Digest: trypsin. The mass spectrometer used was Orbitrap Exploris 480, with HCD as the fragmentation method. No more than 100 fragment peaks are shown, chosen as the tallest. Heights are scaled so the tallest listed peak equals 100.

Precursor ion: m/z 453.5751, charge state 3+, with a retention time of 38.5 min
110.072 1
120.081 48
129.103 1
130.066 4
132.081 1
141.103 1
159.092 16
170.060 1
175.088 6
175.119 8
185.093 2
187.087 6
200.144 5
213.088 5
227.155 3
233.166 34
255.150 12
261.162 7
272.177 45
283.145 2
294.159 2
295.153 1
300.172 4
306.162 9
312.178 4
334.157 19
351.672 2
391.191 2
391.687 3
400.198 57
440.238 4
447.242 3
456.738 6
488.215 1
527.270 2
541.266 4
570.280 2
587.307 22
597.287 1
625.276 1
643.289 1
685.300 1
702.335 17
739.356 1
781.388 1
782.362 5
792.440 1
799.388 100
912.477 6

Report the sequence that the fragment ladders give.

The neutral mass of the precursor (m/z 453.5751, 3+) is 1357.703 Da.

Here is the y series, read from the C-terminus and starting from water plus a proton (19.018):
y1 175.119: +156.101 = R
y2 312.178: +137.059 = H
y3 440.238: +128.060 = Q
y4 587.307: +147.069 = F
y5 702.335: +115.028 = D
y6 799.388: +97.053 = P
y7 912.477: +113.089 = L/I
Interval from the last y ion to the full peptide (MH+): 446.23 = an unresolved gap

b series from the N-terminal end, starting value H+ (1.007):
b2 261.162: +260.155 = a gap consistent with F + L/I
b3 447.242: +186.080 = W

These steps get as far as [gap 260.155]WLPDFQHR, leaving the gaps open. Leu and Ile weigh the same, so both are written L.

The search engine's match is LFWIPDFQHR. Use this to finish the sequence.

The gap of 260.155 is LF, calculated 260.152.
Total: 1357.693 Da calculated, 1357.703 Da from the precursor.

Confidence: very strong
Ion assignments:
y6: 799.388
y6 2+: 400.198
imm(F): 120.081
WI-CO internal: 272.177
a2: 233.166
y4: 587.307
FW internal: 334.157
y5: 702.335
imm(W): 159.092
FW-CO internal: 306.162
y1: 175.119
b2: 261.162
y7: 912.477
y7 2+: 456.738
PD internal: 213.088
y6-NH3: 782.362
y8-NH3 2+: 541.266
y3: 440.238
WI internal: 300.172
y2: 312.178
b3: 447.242
y6-NH3 2+: 391.687
y4 2+: 294.159
y6-H2O 2+: 391.191
y4-NH3: 570.280
y5 2+: 351.672
PD-CO internal: 185.093
PDFQ internal: 488.215
y5-NH3: 685.300
PDFQH internal: 625.276
imm(H): 110.072
y2-NH3: 295.153